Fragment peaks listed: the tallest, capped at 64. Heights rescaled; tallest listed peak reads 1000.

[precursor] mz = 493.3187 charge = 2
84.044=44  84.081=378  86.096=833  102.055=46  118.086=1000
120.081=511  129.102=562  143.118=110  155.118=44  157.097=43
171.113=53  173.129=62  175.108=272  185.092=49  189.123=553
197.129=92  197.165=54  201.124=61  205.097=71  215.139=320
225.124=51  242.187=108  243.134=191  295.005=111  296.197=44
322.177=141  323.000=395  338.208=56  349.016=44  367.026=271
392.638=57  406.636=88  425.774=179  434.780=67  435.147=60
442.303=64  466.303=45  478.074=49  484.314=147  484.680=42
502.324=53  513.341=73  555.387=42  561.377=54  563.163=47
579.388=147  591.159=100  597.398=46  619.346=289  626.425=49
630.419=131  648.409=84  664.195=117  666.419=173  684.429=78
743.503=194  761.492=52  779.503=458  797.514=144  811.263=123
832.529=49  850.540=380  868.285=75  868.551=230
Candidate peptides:
  ELLKISIAV 0.99
Modifications: none
Formula: C46H84N10O13
Error: +0.9 ppm
Share of listed intensity explained: 60%
Backbone bonds with an ion: 7 of 8
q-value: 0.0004
Protein match: Zinc finger E-box-binding homeobox 2 (ZEB2, O60315)
Location: 673-681
Species: Homo sapiens
Precursor neutral mass: 984.623 Da
Matched peaks: 84.044 is imm E-H2O; 84.081 is imm K-NH3; 86.096 is imm L/I; 102.055 is a1; 118.086 is y1; 171.113 is y2-H2O; 173.129 is internal IS-CO; 189.123 is y2; 201.124 is internal IS; 215.139 is a2; 225.124 is b2-H2O; 242.187 is internal LK; 243.134 is b2; 338.208 is b3-H2O; 425.774 is b8-H2O 2+; 434.780 is b8 2+; 442.303 is internal LKIS; 466.303 is b4-H2O; 484.314 is b4; 502.324 is y5; 579.388 is b5-H2O; 597.398 is b5; 630.419 is y6; 666.419 is b6-H2O; 684.429 is b6; 743.503 is y7; 779.503 is b7-H2O; 797.514 is b7; 850.540 is b8-H2O; 868.551 is b8

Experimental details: The sample was prepared from Homo sapiens. Sample details: run type: fraction series; strain: SK-N-MC expressing HLA-A*02:01; material: cells; health: Ewing sarcoma; treatment: interferon gamma; dose: 100 IU/mL; time: 24 h; extract: HLA class I peptides (bb7.2 immunoprecipitation); fraction: 10. Protease digestion: not performed. Spectra from Orbitrap Fusion, fragmentation method HCD.